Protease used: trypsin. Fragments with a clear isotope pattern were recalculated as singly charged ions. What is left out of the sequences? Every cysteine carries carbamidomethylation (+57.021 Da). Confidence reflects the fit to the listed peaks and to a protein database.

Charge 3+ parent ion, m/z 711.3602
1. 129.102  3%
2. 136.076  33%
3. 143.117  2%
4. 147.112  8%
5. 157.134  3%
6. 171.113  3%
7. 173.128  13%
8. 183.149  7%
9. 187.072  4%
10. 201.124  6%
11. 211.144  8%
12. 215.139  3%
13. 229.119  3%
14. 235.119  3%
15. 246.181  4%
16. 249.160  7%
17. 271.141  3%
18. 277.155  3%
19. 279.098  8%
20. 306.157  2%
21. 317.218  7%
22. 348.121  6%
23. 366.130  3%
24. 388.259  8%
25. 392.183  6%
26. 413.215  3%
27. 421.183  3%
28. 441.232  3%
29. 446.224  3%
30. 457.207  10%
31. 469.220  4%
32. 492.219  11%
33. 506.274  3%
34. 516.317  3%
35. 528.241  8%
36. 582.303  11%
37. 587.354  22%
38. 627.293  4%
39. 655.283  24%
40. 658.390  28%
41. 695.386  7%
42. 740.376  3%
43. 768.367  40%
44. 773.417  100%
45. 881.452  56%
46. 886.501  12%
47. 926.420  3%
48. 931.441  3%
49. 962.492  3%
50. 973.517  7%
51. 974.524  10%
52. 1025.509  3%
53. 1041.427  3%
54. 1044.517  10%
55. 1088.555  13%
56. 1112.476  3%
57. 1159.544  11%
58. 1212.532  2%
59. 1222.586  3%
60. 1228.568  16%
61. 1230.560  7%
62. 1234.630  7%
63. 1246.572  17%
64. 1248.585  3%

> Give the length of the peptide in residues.
20 residues long.

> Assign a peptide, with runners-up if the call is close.
GEPHAYILYDSIDAAQAAVK
Match confidence: secure

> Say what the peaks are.
129.102 is y1-H2O | 136.076 is imm(Y) | 143.117 is AV-CO internal | 147.112 is y1 | 171.113 is AV internal | 173.128 is SI-CO internal | 187.072 is b2 | 201.124 is SI internal | 229.119 is ID internal | 235.119 is PH internal | 246.181 is y2 | 249.160 is YI-CO internal | 271.141 is AAQ internal | 277.155 is YI internal | 279.098 is YD internal | 306.157 is PHA internal | 317.218 is y3 | 348.121 is YDS-H2O internal | 366.130 is YDS internal | 388.259 is y4 | 392.183 is LYD internal | 421.183 is b4 | 441.232 is b8^2 | 469.220 is PHAY internal | 492.219 is b5 | 516.317 is y5 | 582.303 is PHAYI internal | 587.354 is y6 | 627.293 is a6 | 655.283 is b6 | 658.390 is y7 | 695.386 is PHAYIL internal | 740.376 is a7 | 768.367 is b7 | 773.417 is y8 | 881.452 is b8 | 886.501 is y9 | 1044.517 is b9 | 1088.555 is y11 | 1159.544 is b10 | 1228.568 is b11-H2O | 1246.572 is b11

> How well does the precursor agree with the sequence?
The expected m/z is 711.3601, making the error +0.1 ppm.

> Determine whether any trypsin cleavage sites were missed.
No missed cleavages.

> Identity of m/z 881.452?
m/z 881.452 is due to b8, that is, the first 8 residues (GEPHAYIL), charge 1+.

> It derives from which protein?
RNA-binding protein spenito (LOC118265962, A0A2H1VB60, Spodoptera frugiperda), residues 412 to 431 (shared; other genes: 1).